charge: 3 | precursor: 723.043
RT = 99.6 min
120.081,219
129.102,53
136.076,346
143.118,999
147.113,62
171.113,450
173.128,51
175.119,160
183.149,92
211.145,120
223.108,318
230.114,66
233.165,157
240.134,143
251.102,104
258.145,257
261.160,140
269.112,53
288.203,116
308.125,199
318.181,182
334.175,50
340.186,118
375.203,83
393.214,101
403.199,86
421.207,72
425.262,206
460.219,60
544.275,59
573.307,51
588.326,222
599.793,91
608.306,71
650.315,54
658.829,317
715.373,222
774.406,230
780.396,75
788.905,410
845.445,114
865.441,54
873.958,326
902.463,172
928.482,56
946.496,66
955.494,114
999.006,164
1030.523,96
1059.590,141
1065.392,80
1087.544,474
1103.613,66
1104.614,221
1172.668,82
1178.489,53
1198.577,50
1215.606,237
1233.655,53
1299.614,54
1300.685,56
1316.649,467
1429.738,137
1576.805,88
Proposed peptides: {"GLSYGIFITQGQQWYHLR": "confident"}
Molecular formula: C102H147N27O26 | Explained intensity: 85% | Backbone bonds with an ion: 16 of 17 | Protein match: Sterol 26-hydroxylase, mitochondrial (Cyp27a1, P17178) | Position in protein: 143-160 | Species: Rattus norvegicus | Measured neutral mass: 2166.107 Da
Marked peaks:
m/z 175.119: y1
m/z 288.203: y2
m/z 425.262: y3
m/z 588.326: y4
m/z 774.406: y5
m/z 902.463: y6
m/z 1030.523: y7
m/z 1087.544: y8
m/z 544.275: y8++
m/z 1215.606: y9
m/z 608.306: y9++
m/z 1316.649: y10
m/z 658.829: y10++
m/z 1429.738: y11
m/z 715.373: y11++
m/z 1576.805: y12
m/z 788.905: y12++
m/z 845.445: y13++
m/z 873.958: y14++
m/z 955.494: y15++
m/z 999.006: y16++
m/z 171.113: b2
m/z 258.145: b3
m/z 421.207: b4
m/z 1198.577: y9-NH3
m/z 599.793: y9-NH3++
m/z 1299.614: y10-NH3
m/z 650.315: y10-NH3++
m/z 780.396: y12-NH3++
m/z 865.441: y14-NH3++
m/z 240.134: b3-H2O
m/z 403.199: b4-H2O
m/z 460.219: b5-H2O
m/z 573.307: b6-H2O
m/z 143.118: a2
m/z 393.214: a4
m/z 223.108: int(SY-CO)
m/z 230.114: int(TQ)
m/z 233.165: int(IF-CO)
m/z 251.102: int(SY)
m/z 261.160: int(IF)
m/z 308.125: int(SYG)
m/z 318.181: int(GIF)
m/z 334.175: int(YGI)
m/z 120.081: imm(F)
m/z 136.076: imm(Y)

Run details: Source species: Rattus norvegicus. Sample details: strain: BXH6 recombinant inbred; material: liver; genotype: wild type. Proteolytic enzyme: trypsin. Instrument: Orbitrap Exploris 480, HCD.